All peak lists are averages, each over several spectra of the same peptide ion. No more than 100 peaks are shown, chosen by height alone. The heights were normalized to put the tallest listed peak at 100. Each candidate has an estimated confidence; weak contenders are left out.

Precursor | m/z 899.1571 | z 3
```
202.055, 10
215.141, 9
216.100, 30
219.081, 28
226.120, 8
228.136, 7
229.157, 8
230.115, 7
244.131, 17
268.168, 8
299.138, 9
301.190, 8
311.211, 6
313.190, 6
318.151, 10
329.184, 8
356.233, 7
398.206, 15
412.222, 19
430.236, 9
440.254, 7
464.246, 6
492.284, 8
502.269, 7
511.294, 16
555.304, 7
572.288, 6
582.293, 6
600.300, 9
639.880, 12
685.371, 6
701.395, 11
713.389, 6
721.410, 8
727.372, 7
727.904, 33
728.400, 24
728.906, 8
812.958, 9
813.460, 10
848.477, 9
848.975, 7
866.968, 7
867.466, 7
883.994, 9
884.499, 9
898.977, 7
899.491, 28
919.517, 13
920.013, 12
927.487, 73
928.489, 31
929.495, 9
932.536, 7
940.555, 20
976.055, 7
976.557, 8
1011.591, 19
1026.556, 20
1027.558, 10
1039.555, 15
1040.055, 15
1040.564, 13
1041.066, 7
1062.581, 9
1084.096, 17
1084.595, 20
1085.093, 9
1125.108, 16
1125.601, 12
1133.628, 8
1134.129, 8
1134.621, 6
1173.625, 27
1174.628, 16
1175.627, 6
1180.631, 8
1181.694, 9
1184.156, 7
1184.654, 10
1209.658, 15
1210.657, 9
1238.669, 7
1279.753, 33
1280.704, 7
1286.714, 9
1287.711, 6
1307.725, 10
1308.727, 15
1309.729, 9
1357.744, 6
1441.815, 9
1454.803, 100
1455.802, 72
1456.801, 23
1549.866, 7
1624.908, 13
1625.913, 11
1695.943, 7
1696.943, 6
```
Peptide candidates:
#1 SGALTVSEIAAAGLPALFVPFQHKDR, 0.99
Mods: none; Elemental formula: C123H195N33O35; Matched intensity: 64%; Bonds covered: 16 of 25; From protein: UDP-N-acetylglucosamine--N-acetylmuramyl-(pentapeptide) pyrophosphoryl-undecaprenol N-acetylglucosamine transferase (murG, P17443); Organism: Escherichia coli; Order not fixed by the main ion series: S1-A3, S7-E8, G13-L14, P20-Q22, H23-R26
Fragment ions: y4 555.304, y7 927.487, y7(2+) 464.246, y8 1026.556, y9 1173.625, y10 1286.714, y11 1357.744, y12 1454.803, y12(2+) 727.904, y14 1624.908, y14(2+) 812.958, y15 1695.943, y15(2+) 848.477, y16(2+) 883.994, y17(2+) 919.517, y18(2+) 976.055, y20(2+) 1084.096, y21(2+) 1133.628, y22(2+) 1184.156, b3 216.100, b4 329.184, b5 430.236, y13-18 1549.866, y21-17(2+) 1125.108, b5-18 412.222, b6-18 511.294, b8-18 727.372, a4 301.190, internal LT 215.141, internal KD 244.131, internal GLP 268.168, internal AAGL 313.190, y12(2+) iso1 728.400, y12(2+) iso2 728.906, y14(2+) iso1 813.460, y15(2+) iso1 848.975, y16(2+) iso1 884.499, y17(2+) iso1 920.013, y7 iso1 928.489, y7 iso2 929.495, y18(2+) iso1 976.557, y8 iso1 1027.558, y20(2+) iso1 1084.595, y20(2+) iso2 1085.093, y21-17(2+) iso1 1125.601, y21(2+) iso1 1134.129, y21(2+) iso2 1134.621, y9 iso1 1174.628, y9 iso2 1175.627, y22(2+) iso1 1184.654, y10 iso1 1287.711, y12 iso1 1455.802, y12 iso2 1456.801, y14 iso1 1625.913, y15 iso1 1696.943

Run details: Source organism: Escherichia coli. Fragmentation: HCD.